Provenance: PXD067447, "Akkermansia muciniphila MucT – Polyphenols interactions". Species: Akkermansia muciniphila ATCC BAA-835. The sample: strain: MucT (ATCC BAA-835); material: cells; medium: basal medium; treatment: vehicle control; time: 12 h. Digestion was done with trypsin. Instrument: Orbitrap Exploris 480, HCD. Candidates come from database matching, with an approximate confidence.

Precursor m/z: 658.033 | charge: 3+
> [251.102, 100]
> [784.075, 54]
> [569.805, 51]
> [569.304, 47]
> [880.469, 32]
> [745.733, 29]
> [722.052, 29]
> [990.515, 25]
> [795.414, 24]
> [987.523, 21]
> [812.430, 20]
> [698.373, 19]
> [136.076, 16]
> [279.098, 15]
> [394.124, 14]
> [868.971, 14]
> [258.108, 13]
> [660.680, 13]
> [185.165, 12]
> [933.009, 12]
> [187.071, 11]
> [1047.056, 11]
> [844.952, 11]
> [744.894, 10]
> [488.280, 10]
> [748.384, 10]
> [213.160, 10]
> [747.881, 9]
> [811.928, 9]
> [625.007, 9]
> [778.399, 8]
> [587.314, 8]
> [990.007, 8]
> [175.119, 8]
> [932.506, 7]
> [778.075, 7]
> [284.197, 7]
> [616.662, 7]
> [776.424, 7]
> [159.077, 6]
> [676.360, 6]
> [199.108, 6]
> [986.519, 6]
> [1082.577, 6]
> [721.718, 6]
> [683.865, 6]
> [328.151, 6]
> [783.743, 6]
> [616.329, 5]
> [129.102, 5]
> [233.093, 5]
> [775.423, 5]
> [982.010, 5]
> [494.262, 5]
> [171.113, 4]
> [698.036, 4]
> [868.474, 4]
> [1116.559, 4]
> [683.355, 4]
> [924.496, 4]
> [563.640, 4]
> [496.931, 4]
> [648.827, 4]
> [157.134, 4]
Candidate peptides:
1) VLAVTHTMISRFLEQAR: high, 90%
Mods: none
Bonds covered: 7 of 16
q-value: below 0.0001
Protein match: Trypsin-like protein serine protease typically periplasmic contain C-terminal PDZ domain-like protein (Amuc_0670, B2UPX2)
Residues: 237-253
Measured neutral mass: 1971.077 Da
Peak assignments:
> [251.102, 100] unknown
> [784.075, 54] unknown
> [569.805, 51] unknown
> [569.304, 47] unknown
> [880.469, 32] y(15)++
> [745.733, 29] unknown
> [722.052, 29] unknown
> [990.515, 25] unknown
> [795.414, 24] y(13)++
> [987.523, 21] unknown
> [812.430, 20] unknown
> [698.373, 19] unknown
> [136.076, 16] unknown
> [279.098, 15] unknown
> [394.124, 14] unknown
> [868.971, 14] unknown
> [258.108, 13] unknown
> [660.680, 13] unknown
> [185.165, 12] a(2)
> [933.009, 12] unknown
> [187.071, 11] unknown
> [1047.056, 11] unknown
> [844.952, 11] y(14)++
> [744.894, 10] y(12)++
> [488.280, 10] unknown
> [748.384, 10] unknown
> [213.160, 10] b(2)
> [747.881, 9] unknown
> [811.928, 9] unknown
> [625.007, 9] y(16)+++
> [778.399, 8] unknown
> [587.314, 8] y(15)+++
> [990.007, 8] unknown
> [175.119, 8] y(1)
> [932.506, 7] unknown
> [778.075, 7] unknown
> [284.197, 7] b(3)
> [616.662, 7] unknown
> [776.424, 7] unknown
> [159.077, 6] unknown
> [676.360, 6] y(11)++
> [199.108, 6] unknown
> [986.519, 6] unknown
> [1082.577, 6] unknown
> [721.718, 6] unknown
> [683.865, 6] unknown
> [328.151, 6] unknown
> [783.743, 6] unknown
> [616.329, 5] unknown
> [129.102, 5] unknown
> [233.093, 5] unknown
> [775.423, 5] unknown
> [982.010, 5] unknown
> [494.262, 5] unknown
> [171.113, 4] unknown
> [698.036, 4] unknown
> [868.474, 4] unknown
> [1116.559, 4] unknown
> [683.355, 4] unknown
> [924.496, 4] unknown
> [563.640, 4] unknown
> [496.931, 4] unknown
> [648.827, 4] unknown
> [157.134, 4] unknown